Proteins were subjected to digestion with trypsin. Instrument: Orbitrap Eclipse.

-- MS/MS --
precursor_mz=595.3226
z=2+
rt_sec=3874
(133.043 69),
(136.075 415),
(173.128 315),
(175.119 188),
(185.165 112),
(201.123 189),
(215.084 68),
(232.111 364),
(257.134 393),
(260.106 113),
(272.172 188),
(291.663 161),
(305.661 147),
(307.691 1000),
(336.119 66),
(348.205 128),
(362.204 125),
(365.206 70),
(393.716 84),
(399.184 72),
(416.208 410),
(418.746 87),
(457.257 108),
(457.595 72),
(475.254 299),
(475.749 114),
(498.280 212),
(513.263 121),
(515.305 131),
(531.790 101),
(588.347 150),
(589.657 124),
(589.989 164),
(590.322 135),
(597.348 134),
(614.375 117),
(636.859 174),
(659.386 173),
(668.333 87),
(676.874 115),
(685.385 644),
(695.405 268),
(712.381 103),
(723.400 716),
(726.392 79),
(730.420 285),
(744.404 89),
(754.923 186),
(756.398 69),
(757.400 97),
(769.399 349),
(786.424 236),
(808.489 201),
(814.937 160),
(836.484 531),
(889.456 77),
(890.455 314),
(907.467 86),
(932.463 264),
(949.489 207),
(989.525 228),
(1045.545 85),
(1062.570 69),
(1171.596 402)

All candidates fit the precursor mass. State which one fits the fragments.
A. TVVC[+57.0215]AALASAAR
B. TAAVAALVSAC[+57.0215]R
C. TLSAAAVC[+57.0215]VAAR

The answer is A, TVVC[+57.0215]AALASAAR. Matched b and y ion counts: 8 for A, 1 for B and 1 for C.

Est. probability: 99%
Peaks accounted for: 173.128: a2, 890.455: y9, 730.420: y8, 786.424: b8, 989.525: y10, 201.123: b2, 175.119: y1, 659.386: y7, 588.347: y6, 457.257: y5-H2O, 133.043: C(cam) immonium
Likely also present: C[+57.0215]VRPPILYGDVSRPR [z=3] - 260.106: b2, 272.172: y2, 416.208: b3, 513.263: b4, 515.305: y4, 614.375: y5, 723.400: b6, 836.484: b7, 949.489: y8, 1062.570: y9, 1171.596: b10